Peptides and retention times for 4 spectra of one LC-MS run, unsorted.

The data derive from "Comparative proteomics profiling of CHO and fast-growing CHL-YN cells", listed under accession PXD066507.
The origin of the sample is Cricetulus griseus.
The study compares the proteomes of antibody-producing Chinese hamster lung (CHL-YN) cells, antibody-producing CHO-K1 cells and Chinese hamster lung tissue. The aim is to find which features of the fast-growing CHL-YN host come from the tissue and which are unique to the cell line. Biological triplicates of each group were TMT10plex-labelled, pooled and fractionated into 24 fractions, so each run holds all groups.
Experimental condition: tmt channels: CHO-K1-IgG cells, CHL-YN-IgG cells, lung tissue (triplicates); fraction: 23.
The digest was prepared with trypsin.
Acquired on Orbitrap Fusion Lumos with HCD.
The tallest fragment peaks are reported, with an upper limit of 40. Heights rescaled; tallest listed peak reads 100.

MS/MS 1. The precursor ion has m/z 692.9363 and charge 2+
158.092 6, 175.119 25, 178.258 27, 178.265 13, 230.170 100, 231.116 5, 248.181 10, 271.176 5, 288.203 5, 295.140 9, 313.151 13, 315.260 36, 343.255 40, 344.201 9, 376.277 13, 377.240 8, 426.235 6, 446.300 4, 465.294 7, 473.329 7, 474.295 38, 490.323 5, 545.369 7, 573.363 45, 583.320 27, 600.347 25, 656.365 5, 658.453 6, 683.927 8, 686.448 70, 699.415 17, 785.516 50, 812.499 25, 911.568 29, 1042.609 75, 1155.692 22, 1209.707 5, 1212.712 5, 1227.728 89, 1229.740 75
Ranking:
1. [TMT6plex]-IMVLVPSQLR | high
Marked peaks:
ion	m/z
y1-NH3	158.092
y1	175.119
tag ion	230.170
int. MV	231.116
y2-NH3	271.176
y2	288.203
int. PSQ-H2O	295.140
int. PSQ	313.151
a1	315.260
b1	343.255
int. MVL	344.201
int. PSQL	426.235
a2	446.300
b2	474.295
a3	545.369
b3	573.363
y5-NH3	583.320
y5	600.347
a4	658.453
precursor-H2O++	683.927
b4	686.448
y6	699.415
b5	785.516
y7	812.499
y8	911.568
y9	1042.609
Recorded at 68.7 min

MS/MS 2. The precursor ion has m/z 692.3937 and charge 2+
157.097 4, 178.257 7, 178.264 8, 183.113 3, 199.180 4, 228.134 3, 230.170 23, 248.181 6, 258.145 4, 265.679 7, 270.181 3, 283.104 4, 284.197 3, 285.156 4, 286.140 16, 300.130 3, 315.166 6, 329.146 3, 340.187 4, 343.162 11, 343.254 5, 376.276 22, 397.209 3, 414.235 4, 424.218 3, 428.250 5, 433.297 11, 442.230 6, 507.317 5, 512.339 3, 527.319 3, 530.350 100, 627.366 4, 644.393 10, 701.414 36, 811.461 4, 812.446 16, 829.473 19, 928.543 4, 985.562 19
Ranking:
1. GDIIGVQGNPGK[TMT6plex] | very high
Marked peaks:
ion	m/z
int. GV	157.097
int. VQ	228.134
tag ion	230.170
a3	258.145
int. IGV	270.181
int. IIG	284.197
int. GVQ	285.156
b3	286.140
int. QGN	300.130
y1	376.276
y2	433.297
y3-H2O	512.339
y3	530.350
y4-NH3	627.366
y4	644.393
y5	701.414
y6-NH3	812.446
y6	829.473
y7	928.543
y8	985.562
Recorded at 41.2 min

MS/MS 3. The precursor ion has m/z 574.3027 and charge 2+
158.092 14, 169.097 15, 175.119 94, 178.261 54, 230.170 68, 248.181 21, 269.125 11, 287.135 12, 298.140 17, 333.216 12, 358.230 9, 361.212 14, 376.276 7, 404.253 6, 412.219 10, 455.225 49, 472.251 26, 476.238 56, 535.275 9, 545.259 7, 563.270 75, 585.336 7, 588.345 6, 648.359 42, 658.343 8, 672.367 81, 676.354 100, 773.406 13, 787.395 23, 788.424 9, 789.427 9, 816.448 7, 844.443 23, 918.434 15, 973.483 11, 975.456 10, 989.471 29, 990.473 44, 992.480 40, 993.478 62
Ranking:
1. [TMT6plex]-MN[Deamidated]SLPAER | very high
Marked peaks:
ion	m/z
y1-NH3	158.092
int. PA	169.097
y1	175.119
tag ion	230.170
y2-NH3	287.135
int. PAE	298.140
a1	333.216
b1	361.212
y4-NH3	455.225
y4	472.251
b2	476.238
a3	535.275
b3-H2O	545.259
b3	563.270
y5	585.336
a4	648.359
b4-H2O	658.343
y6	672.367
b4	676.354
b5	773.406
y7	787.395
a6	816.448
b6	844.443
b7	973.483
Recorded at 41.6 min

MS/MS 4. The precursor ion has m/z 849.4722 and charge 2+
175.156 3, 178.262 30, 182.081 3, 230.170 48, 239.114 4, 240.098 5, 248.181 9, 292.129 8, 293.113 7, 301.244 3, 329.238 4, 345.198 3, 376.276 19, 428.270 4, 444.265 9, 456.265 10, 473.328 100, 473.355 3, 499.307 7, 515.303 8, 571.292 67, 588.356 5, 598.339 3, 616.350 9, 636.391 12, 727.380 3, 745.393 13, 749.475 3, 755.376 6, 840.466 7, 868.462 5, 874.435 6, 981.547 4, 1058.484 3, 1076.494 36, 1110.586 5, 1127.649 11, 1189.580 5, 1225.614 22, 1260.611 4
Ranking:
1. [TMT6plex]-PEDPSLLEDPK[TMT6plex] | very high
Marked peaks:
ion	m/z
tag ion	230.170
y1	376.276
a2	428.270
b2	456.265
y2	473.328
b3	571.292
y3	588.356
a5	727.380
b5	755.376
precursor-H2O++	840.466
b6	868.462
b7	981.547
b8	1110.586
y8	1127.649
b9	1225.614
Recorded at 54.5 min